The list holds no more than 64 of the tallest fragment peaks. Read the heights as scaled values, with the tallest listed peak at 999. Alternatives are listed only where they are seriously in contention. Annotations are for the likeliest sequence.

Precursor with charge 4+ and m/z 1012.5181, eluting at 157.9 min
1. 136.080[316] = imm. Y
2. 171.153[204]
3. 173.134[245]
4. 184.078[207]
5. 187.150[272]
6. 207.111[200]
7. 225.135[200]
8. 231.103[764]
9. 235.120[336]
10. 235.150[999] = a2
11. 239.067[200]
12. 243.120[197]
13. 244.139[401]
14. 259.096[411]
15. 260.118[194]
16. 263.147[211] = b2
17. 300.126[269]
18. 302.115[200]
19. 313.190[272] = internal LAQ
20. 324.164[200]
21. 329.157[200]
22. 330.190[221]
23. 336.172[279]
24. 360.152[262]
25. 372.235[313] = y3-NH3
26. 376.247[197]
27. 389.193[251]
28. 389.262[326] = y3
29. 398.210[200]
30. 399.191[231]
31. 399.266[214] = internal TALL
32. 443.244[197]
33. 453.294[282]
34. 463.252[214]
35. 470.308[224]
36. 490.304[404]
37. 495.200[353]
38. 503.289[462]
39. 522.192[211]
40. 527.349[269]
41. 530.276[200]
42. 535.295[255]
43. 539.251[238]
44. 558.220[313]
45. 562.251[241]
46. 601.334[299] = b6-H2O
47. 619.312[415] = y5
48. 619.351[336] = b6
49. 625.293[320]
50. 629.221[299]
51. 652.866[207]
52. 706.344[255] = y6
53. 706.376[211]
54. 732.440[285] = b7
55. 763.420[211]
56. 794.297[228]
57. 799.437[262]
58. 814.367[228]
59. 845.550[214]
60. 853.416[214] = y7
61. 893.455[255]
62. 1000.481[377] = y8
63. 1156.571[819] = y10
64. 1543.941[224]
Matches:
1. VYATALLELAQEANSLESTEEELSSLVGVFFSDDTIR (0.90)
Modified residues: none
Elemental formula: C178H280N42O65
Calculated monoisotopic mass: 4045.9896 Da
Precursor error: +13.3 ppm
Share of listed intensity explained: 31%
Bond coverage: 9 of 36
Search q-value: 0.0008
Neutral mass: 4046.043 Da
Order taken from the database: V1-Y2, A3-L6, E8-V27, G28-V29, T35-R37

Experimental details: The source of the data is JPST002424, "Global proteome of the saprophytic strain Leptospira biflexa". Experimental condition: organism: Leptospira biflexa; strain: serovar Patoc strain Patoc 1 (Paris); fraction: gel section 9. Proteins were subjected to digestion with trypsin. The peptides were measured on Q Exactive.